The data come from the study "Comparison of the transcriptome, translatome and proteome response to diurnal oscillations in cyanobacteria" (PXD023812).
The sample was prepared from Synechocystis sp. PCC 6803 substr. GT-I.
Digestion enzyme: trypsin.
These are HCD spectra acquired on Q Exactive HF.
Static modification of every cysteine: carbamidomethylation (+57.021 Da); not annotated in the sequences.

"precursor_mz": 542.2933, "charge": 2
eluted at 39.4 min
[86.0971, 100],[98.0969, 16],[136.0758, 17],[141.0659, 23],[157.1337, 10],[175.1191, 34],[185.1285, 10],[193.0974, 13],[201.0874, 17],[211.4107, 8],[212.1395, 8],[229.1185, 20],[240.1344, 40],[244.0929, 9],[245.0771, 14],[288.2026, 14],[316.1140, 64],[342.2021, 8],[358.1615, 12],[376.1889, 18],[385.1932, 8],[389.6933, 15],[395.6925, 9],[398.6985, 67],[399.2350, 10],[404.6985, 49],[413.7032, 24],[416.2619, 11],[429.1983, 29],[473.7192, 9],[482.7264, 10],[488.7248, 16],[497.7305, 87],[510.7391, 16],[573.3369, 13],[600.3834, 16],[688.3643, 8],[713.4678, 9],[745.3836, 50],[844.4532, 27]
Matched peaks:
m/z 175.1191: y1+
m/z 288.2026: y2+
m/z 573.3369: y5+
m/z 688.3643: y6+
m/z 745.3836: y7+
m/z 844.4532: y8+
m/z 141.0659: b2+
m/z 240.1344: b3+
m/z 212.1395: a3+
m/z 86.0971: immonium L/I
Peptide matches:
1. (+26)-GGVVGDVEGLR (prob. 80%)
2. anything else (prob. 20%)
Measured neutral mass: 1082.572 Da